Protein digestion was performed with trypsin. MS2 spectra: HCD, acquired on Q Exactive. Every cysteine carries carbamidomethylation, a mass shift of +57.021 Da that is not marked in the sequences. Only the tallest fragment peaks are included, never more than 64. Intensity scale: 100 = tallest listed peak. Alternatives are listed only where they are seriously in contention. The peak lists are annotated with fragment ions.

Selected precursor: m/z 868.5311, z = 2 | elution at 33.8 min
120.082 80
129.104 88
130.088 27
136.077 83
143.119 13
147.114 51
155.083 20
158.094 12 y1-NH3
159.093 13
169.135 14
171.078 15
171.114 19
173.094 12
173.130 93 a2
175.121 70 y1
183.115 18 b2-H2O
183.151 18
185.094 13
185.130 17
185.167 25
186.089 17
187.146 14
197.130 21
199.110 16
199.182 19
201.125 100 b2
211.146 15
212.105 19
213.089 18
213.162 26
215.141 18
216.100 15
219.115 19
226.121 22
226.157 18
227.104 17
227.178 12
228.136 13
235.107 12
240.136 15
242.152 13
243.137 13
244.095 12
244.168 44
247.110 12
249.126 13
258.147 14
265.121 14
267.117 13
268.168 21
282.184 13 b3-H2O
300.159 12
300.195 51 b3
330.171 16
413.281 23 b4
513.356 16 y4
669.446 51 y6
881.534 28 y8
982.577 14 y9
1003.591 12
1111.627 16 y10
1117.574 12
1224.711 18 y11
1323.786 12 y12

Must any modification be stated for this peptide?
No modifications to list.

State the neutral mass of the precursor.
Multiplying (m/z − 1.00728) by 2 gives a neutral mass of 1735.048 Da.

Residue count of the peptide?
Number of residues: 16.

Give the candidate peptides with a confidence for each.
TVVIVIETPDGVPIKR - near certain, 99%

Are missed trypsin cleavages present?
The chain stayed uncut after K15, which makes 1.